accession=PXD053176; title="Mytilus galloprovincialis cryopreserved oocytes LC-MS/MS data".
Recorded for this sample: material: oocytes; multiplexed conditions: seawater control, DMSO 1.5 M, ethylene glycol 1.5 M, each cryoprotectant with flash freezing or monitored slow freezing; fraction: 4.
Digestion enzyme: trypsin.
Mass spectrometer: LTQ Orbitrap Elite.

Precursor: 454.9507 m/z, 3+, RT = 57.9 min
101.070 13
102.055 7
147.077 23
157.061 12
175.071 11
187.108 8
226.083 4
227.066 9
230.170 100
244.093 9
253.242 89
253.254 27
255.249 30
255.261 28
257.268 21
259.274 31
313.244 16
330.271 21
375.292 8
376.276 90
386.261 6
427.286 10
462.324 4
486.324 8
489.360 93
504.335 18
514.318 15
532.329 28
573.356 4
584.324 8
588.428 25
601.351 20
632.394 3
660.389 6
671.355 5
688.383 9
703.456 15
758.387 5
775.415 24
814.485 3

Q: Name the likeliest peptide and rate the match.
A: SSK(+229.16)QDVIK(+229.16)
Confidence: 99%

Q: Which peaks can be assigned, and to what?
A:
ion	m/z
y1 +K(+229.16)	376.276
y2 +I	489.360
y3 +V	588.428
y4 +D	703.456
b2 +SS	175.071
b3 +K(+229.16)	532.329
b4 +Q	660.389
b5 +D	775.415
y5-NH3	814.485
b2-H2O	157.061
b3-H2O	514.318
b5-NH3	758.387
a2	147.077
a3	504.335
a4	632.394
internal-QD	244.093
internal-K(+229.16)Q	486.324
internal-SK(+229.16)Q	573.356
internal-K(+229.16)QD	601.351
internal-SK(+229.16)QD	688.383
Imm-Q	101.070
cleaved tag	230.170

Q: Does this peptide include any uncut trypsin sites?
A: No cut occurred after K3, so the count is 1.

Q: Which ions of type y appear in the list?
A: y1, y2, y3 and y4.